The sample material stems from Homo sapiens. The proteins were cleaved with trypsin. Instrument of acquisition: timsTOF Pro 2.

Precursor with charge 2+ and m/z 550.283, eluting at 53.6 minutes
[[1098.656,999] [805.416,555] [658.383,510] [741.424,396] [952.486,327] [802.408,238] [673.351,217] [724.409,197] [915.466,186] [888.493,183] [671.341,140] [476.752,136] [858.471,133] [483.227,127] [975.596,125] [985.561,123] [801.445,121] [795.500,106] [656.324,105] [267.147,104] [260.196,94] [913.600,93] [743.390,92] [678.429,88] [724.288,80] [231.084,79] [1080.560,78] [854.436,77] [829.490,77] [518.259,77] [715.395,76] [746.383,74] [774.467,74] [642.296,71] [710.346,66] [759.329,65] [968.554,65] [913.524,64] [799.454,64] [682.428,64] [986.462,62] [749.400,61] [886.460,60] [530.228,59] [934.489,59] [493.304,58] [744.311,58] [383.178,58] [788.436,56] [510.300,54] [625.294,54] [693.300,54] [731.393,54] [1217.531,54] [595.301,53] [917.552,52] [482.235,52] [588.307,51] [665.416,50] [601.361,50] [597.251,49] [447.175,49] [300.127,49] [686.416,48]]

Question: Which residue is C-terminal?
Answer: It is lysine (K).

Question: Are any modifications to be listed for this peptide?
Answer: Yes, it bears oxidation on M3.

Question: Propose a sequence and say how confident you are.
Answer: FFM[+15.9949]GNQVLK, 99%

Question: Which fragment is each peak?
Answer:
m/z 805.416: y7
m/z 658.383: y6
m/z 741.424: y7-CH4SO
m/z 952.486: y8
m/z 888.493: y8-CH4SO
m/z 476.752: y8++
m/z 267.147: a2
m/z 260.196: y2
m/z 601.361: y5
m/z 300.127: GNQ internal